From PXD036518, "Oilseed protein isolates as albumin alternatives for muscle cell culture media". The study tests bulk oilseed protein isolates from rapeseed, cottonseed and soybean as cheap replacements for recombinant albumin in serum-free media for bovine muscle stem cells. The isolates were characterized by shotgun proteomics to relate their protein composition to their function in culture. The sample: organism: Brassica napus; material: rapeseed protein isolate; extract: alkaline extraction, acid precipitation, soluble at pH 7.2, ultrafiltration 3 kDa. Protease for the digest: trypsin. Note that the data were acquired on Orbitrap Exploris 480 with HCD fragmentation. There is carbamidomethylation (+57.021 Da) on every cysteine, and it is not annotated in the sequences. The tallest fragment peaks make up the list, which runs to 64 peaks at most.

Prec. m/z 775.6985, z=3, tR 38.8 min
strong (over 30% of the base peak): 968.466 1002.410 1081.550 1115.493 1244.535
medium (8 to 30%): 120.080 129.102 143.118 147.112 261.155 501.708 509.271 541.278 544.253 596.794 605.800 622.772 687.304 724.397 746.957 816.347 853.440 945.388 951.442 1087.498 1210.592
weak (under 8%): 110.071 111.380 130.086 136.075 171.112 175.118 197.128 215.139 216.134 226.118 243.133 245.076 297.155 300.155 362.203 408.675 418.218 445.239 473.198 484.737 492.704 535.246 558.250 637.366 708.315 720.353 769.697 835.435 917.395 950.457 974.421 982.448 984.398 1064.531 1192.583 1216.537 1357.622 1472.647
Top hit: SGGERAEEEGIEIDESKFTNK
Confidence: very high, 99%
Modified residues: none | Monoisotopic mass: 2324.0768 Da | Precursor error: -1.4 ppm | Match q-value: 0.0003 | Neutral mass: 2324.074 Da | Stretches of unproven order: S1-E7
Fragment ions: {"147.11": "y1", "261.16": "y2", "362.20": "y3", "509.27": "y4", "637.37": "y5", "724.40": "y6", "853.44": "y7", "968.47": "y8", "484.74": "y8++", "1081.55": "y9", "541.28": "y9++", "1210.59": "y10", "605.80": "y10++", "687.30": "b7", "816.35": "b8", "408.68": "b8++", "945.39": "b9", "473.20": "b9++", "1002.41": "b10", "501.71": "b10++", "1115.49": "b11", "558.25": "b11++", "1244.54": "b12", "622.77": "b12++", "1357.62": "b13", "1472.65": "b14", "982.45": "b18++", "129.10": "y1-H2O", "130.09": "y1-NH3", "835.44": "y7-H2O", "418.22": "y7-H2O++", "950.46": "y8-H2O", "951.44": "y8-NH3", "1064.53": "y9-NH3", "1192.58": "y10-H2O", "596.79": "y10-H2O++", "984.40": "b10-H2O", "492.70": "b10-H2O++", "917.40": "a9", "974.42": "a10", "1087.50": "a11", "1216.54": "a12", "769.70": "p-H2O+++", "143.12": "GI-CO internal", "171.11": "GI internal", "215.14": "IE-CO internal", "216.13": "SK internal", "243.13": "IE internal", "245.08": "DE internal", "300.16": "EGI internal", "120.08": "immonium F"}